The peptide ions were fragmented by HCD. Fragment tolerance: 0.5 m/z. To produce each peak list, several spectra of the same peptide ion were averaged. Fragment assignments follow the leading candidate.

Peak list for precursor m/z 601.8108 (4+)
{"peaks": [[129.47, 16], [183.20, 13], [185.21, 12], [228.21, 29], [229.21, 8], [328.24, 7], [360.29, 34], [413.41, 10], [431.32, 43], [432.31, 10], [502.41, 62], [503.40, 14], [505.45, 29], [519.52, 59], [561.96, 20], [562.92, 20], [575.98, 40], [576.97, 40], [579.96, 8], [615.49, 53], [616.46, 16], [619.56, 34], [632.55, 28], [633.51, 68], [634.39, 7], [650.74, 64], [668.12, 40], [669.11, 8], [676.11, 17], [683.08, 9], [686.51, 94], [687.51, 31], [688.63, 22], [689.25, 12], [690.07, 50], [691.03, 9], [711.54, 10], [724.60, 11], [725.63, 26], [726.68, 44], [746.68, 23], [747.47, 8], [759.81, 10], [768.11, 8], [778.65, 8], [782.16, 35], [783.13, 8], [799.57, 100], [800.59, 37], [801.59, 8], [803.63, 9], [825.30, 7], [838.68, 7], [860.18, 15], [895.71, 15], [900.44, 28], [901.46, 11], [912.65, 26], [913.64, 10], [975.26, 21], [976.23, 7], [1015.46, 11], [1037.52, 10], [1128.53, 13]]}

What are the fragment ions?
360.29	y4
431.32	y5
502.41	y6
615.49	y7
686.51	y8
799.57	y9
912.65	y10
633.51	y13²⁺
579.96	y17³⁺
975.26	y19²⁺
650.74	y19³⁺
726.68	y21³⁺
759.81	y22³⁺
778.65	y23³⁺
228.21	b3
803.63	b15²⁺
895.71	b17²⁺
724.60	y15-H2O²⁺
860.18	b16²⁺ or y17-H2O²⁺
432.31	y5+i
503.40	y6+i
616.46	y7+i
687.51	y8+i
800.59	y9+i
913.64	y10+i

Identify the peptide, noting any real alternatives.
1) AGVLDPDDRAETDHLLALAAGAGR [99%]

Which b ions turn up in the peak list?
b3, b15 and b17.

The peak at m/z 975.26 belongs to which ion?
The peak at m/z 975.26 belongs to y19²⁺, i.e. the last 19 residues (PDDRAETDHLLALAAGAGR), charge 2+.

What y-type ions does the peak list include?
y4, y5, y6, y7, y8, y9, y10, y13, y17, y19, y21, y22 and y23.